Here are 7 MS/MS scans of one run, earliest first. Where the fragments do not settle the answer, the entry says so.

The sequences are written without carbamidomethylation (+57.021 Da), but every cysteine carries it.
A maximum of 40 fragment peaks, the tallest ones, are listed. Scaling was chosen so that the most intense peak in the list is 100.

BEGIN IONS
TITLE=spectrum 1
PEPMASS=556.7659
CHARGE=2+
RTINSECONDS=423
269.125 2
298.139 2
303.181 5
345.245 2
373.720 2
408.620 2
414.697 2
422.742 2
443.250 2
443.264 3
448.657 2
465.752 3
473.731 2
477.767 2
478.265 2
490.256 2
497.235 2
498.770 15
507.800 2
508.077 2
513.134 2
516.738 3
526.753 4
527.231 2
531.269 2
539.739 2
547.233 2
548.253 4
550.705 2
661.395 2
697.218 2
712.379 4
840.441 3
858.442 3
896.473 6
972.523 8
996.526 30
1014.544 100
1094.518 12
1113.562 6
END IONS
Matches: {"ERSLS[Phospho]RER": "45%", "ERS[Phospho]LSRER": "40%"}
Protein: Serine/arginine-rich splicing factor 3 (SRSF3, P84103)
What each peak is (best match): 269.13 is b2-NH3; 443.25 is y7-H3PO4 2+; 548.25 is parent-NH3 2+; 840.44 is b7-H3PO4

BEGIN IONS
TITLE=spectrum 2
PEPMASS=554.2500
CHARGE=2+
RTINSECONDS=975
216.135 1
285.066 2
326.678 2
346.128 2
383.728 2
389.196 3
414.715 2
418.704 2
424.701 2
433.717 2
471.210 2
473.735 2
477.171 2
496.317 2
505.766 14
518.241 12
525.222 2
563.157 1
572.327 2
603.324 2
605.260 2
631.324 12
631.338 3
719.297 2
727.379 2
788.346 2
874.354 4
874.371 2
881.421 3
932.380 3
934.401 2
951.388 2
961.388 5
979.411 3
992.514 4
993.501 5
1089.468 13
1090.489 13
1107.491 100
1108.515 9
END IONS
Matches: {"RTMEIY[Phospho]SK": "99%"}
Mass error: +2.1 ppm | Protein: Replication factor C subunit 2 (RFC2, P35250)
What each peak is: 216.14 is y2-H2O; 389.20 is b3; 477.17 is y3; 518.24 is b4; 603.32 is a5; 631.32 is b5; 719.30 is y5; 874.35 is b6; 951.39 is y7; 961.39 is b7; 1107.49 is parent

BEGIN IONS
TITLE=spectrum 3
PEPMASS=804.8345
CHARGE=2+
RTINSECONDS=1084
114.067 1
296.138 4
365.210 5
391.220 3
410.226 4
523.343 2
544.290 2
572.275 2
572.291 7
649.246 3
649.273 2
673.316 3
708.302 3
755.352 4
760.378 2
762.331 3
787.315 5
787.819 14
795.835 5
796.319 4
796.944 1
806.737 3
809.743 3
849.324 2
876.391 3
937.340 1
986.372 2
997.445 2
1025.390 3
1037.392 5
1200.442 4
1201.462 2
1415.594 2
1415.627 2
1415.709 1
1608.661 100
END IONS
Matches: {"GHTLYTSDY[Phospho]TNEK": "60%", "GHTLYTS[Phospho]DYTNEK": "10%", "GHTLYT[Phospho]SDYTNEK": "5%", "GHTLY[Phospho]TSDYTNEK": "5%"}
Protein: Rho GTPase-activating protein 12 (ARHGAP12, Q8IWW6)
What each peak is (best match): 296.14 is b3; 544.29 is a5; 572.29 is b5; 795.84 is parent-H2O 2+; 796.32 is parent-NH3 2+; 1037.39 is y8; 1200.44 is y9; 1201.46 is b10-H2O; 1608.66 is parent

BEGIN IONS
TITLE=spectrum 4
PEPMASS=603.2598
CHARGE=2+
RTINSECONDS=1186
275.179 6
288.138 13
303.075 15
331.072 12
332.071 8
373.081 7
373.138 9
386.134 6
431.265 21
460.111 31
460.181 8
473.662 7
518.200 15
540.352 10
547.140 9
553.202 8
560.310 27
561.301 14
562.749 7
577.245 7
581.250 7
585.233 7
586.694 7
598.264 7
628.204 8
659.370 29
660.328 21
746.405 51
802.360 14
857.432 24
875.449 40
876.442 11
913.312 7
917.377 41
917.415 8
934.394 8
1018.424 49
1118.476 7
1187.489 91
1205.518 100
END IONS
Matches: {"SY[Phospho]ESVEGNIK": "99%"}
Mass error: +3.1 ppm | Protein: Nuclear receptor corepressor 1 (NCOR1, O75376)
What each peak is: 303.08 is a2; 331.07 is b2; 431.27 is y4; 460.11 is b3; 547.14 is b4; 560.31 is y5; 628.20 is b5-H2O; 659.37 is y6; 746.41 is y7; 857.43 is y8-H2O; 875.45 is y8; 1118.48 is y9; 1205.52 is parent

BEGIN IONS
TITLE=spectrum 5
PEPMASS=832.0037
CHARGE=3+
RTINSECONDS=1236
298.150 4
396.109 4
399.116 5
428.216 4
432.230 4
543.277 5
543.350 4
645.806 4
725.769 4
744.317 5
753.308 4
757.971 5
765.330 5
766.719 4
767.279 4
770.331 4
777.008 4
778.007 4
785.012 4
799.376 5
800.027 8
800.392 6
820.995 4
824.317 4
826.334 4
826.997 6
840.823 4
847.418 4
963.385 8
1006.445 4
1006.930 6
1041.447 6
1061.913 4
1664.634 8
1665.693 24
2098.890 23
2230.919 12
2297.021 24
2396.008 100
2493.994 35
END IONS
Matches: {"S[Phospho]PMSTNSSVHTGS[Phospho]DVEQDAEKK": "25%", "S[Phospho]PMSTNSSVHT[Phospho]GSDVEQDAEKK": "10%", "S[Phospho]PMSTNSS[Phospho]VHTGSDVEQDAEKK": "5%", "S[Phospho]PMSTNS[Phospho]SVHTGSDVEQDAEKK": "5%"}
What each peak is (best match): 725.77 is b14-H3PO4 2+; 753.31 is y13-H2O 2+; 826.33 is parent-NH3 3+; 847.42 is y7; 1006.45 is y18 2+; 1041.45 is y19-NH3 2+; 2098.89 is y19; 2493.99 is parent

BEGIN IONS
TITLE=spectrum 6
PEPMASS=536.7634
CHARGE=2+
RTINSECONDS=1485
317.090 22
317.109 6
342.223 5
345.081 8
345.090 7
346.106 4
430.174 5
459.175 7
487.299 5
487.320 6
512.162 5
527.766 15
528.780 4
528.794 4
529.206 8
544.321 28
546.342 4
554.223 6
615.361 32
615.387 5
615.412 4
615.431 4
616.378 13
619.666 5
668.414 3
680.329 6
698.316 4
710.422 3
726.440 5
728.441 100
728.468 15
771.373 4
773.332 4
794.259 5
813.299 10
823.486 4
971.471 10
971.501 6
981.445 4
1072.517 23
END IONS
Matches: {"TY[Phospho]LAGQIAR": "99%"}
Mass error: +0.8 ppm | Protein: 28S rRNA (uridine-N(3))-methyltransferase (SPOUT1, Q5T280)
What each peak is: 317.09 is a2; 345.08 is b2; 430.17 is a3; 487.30 is y4; 529.21 is b4; 544.32 is y5; 615.36 is y6; 728.44 is y7; 971.47 is y8; 1072.52 is parent

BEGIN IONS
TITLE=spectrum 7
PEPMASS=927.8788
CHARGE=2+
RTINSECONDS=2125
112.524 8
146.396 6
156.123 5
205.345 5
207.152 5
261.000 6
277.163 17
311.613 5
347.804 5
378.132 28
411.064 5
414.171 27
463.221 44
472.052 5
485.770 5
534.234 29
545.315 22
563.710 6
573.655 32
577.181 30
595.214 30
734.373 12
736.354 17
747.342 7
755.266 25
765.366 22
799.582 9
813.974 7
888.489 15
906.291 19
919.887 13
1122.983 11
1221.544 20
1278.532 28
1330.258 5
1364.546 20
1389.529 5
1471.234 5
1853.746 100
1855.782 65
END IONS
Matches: {"FDDLSGEY[Phospho]NPEVFDK": "55%"}
What each peak is: 378.13 is b3; 734.37 is y6; 1364.55 is y11

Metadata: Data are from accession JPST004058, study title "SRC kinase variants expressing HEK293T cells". Species: Homo sapiens. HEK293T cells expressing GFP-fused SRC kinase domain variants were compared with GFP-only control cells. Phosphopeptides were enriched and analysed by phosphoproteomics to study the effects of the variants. Recorded for this sample: strain: HEK293T; material: cell lysate; extract: TiO2 phosphopeptide enrichment. The enzyme used for digestion was trypsin.